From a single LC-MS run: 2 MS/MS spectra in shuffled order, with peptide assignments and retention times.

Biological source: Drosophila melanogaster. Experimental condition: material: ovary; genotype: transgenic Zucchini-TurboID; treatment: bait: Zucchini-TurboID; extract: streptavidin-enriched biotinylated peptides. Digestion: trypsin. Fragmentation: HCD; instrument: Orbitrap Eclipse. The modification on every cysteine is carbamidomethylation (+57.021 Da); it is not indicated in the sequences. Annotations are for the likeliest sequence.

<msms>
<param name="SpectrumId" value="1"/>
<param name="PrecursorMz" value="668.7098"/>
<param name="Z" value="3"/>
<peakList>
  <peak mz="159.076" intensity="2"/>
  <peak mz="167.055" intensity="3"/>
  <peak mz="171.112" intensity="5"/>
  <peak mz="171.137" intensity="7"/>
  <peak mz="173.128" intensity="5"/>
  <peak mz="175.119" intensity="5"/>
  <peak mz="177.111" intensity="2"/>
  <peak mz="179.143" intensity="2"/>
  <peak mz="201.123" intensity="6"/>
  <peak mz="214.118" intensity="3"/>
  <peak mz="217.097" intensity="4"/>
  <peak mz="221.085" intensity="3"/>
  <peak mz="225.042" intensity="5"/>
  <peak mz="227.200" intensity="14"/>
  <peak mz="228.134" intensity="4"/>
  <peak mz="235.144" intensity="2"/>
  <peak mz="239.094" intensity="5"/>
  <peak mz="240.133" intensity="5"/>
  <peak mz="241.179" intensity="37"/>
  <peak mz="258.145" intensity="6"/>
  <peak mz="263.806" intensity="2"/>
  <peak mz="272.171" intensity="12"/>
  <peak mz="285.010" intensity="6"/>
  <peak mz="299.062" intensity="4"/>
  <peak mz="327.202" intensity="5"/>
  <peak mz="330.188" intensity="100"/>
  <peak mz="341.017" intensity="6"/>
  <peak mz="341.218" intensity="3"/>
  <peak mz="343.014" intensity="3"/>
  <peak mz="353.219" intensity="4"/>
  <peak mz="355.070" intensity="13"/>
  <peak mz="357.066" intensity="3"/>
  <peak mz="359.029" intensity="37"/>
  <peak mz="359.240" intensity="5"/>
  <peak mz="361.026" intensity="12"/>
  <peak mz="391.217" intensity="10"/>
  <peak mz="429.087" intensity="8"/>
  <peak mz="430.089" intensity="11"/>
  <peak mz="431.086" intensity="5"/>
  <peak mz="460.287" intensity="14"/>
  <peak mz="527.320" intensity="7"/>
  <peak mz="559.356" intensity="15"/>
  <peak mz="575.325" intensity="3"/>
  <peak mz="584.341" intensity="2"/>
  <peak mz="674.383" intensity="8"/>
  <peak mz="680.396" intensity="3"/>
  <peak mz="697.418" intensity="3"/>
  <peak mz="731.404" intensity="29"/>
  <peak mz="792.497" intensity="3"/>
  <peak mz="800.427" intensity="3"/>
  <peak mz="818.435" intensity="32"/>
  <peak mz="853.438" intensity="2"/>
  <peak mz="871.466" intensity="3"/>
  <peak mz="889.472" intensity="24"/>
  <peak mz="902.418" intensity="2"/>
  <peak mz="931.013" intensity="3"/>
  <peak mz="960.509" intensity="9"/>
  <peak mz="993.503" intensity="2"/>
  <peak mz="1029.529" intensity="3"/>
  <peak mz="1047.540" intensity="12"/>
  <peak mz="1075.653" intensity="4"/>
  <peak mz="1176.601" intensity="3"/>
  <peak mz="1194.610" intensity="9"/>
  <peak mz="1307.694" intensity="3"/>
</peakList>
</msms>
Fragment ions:
| m/z | ion |
|---|---|
| 171.112 | b(2) |
| 175.119 | y(1) |
| 240.133 | b(3)-18 |
| 258.145 | b(3) |
| 327.202 | internal IVN |
| 341.218 | internal NLL |
| 353.219 | b(4)-18 |
| 359.240 | y(3) |
| 460.287 | y(4) |
| 559.356 | y(5) |
| 584.341 | b(6) |
| 674.383 | y(6) |
| 680.396 | b(7)-17 |
| 697.418 | b(7) |
| 731.404 | y(7) |
| 792.497 | b(8)-18 |
| 800.427 | y(8)-18 |
| 818.435 | y(8) |
| 871.466 | y(9)-18 |
| 889.472 | y(9) |
| 960.509 | y(10) |
| 1029.529 | y(11)-18 |
| 1047.540 | y(11) |
| 1176.601 | y(12)-18 |
| 1194.610 | y(12) |
| 1307.694 | y(13) |
First choice: GLSIVNLLFSAASGDVTALR (prob. 99%)
Recorded at 97.5 min

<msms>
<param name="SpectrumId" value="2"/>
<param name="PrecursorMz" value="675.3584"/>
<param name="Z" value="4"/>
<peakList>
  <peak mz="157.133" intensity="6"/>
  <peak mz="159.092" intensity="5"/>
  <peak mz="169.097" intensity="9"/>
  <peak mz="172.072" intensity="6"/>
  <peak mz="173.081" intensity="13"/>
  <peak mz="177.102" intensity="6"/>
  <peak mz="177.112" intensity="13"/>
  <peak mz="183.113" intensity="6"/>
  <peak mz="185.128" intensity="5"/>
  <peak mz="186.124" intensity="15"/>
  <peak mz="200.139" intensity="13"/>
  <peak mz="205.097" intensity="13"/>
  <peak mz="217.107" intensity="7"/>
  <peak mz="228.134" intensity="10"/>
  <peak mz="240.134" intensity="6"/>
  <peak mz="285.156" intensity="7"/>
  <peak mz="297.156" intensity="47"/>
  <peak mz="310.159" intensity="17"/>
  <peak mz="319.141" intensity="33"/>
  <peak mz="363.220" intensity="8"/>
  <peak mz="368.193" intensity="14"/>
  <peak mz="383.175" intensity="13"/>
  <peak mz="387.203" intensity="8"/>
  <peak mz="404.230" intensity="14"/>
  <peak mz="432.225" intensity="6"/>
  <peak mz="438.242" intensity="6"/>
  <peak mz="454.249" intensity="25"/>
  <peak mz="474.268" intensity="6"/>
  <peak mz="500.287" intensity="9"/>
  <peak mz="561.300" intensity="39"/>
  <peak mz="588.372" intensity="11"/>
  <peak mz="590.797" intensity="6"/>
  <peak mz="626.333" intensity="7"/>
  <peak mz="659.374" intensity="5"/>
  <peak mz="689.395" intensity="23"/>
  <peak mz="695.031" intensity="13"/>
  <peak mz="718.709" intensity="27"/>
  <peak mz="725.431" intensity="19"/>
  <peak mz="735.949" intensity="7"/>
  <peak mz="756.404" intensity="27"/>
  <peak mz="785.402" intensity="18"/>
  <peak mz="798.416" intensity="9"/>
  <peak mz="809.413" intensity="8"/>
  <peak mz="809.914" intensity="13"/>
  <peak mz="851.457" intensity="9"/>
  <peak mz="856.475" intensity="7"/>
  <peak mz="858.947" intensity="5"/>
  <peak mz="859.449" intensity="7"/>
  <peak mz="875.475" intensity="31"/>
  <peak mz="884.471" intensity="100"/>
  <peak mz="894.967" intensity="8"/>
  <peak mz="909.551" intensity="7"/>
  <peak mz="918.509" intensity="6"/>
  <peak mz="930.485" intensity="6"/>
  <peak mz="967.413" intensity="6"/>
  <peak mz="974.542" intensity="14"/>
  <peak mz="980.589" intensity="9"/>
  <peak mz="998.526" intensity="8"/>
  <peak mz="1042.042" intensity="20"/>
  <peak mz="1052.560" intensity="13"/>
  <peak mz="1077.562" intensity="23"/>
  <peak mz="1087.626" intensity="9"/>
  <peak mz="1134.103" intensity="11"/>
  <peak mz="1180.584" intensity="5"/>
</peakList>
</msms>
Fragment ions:
| m/z | ion |
|---|---|
| 159.092 | immonium W |
| 177.102 | a(2) |
| 205.097 | b(2) |
| 285.156 | internal GNI |
| 319.141 | b(3) |
| 404.230 | a(4) |
| 432.225 | b(4) |
| 438.242 | y(7)^2 |
| 474.268 | y(4) |
| 561.300 | y(5) |
| 689.395 | y(6) |
| 695.031 | y(17)^3 |
| 718.709 | y(18)^3 |
| 735.949 | y(12)^2 |
| 756.404 | y(19)^3 |
| 875.475 | y(7) |
| 918.509 | y(15)^2 |
| 974.542 | y(8) |
| 998.526 | y(16)^2 |
| 1042.042 | y(17)^2 |
| 1077.562 | y(18)^2 |
| 1087.626 | y(9) |
| 1134.103 | y(19)^2 |
First choice: FGNILASCSYDRKVIVWKSTTPR (prob. 99%)
Recorded at 32.0 min